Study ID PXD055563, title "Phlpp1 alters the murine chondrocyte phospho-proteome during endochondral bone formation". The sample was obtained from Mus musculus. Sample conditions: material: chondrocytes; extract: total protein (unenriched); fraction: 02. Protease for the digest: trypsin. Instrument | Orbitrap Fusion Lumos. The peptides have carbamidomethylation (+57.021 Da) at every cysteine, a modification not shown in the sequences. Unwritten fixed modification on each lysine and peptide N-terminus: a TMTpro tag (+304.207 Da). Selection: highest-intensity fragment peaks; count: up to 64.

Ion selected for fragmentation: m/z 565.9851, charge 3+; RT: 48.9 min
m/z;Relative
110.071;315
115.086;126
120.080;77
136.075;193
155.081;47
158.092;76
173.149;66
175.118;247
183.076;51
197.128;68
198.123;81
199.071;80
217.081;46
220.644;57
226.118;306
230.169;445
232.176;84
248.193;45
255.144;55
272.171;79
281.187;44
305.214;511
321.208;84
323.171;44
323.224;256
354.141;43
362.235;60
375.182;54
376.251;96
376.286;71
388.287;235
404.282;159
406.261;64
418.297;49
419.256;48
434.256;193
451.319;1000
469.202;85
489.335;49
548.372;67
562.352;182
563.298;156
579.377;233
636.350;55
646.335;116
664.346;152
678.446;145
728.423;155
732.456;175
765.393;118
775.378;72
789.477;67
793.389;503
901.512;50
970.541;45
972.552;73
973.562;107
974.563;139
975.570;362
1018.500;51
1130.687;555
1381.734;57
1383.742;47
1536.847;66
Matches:
- EETEPQVQK | 99%
Error: -0.1 ppm; Matched intensity: 38%; Bond coverage: 7 of 8; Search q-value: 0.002; Measured neutral mass: 1694.933 Da; Order taken from the database: P5-Q6
Fragment matches:
- y1 +K, 451.319
- y2 +Q, 579.377
- y3 +V, 678.446
- b1 +E, 434.256
- b2 +E, 563.298
- b3 +T, 664.346
- b4 +E, 793.389
- b6 +PQ, 1018.500
- y2-NH3, 562.352
- y4-NH3, 789.477
- b3-H2O, 646.335
- b4-H2O, 775.378
- a1, 406.261
- a3, 636.350
- a4, 765.393
- intact tag, 305.214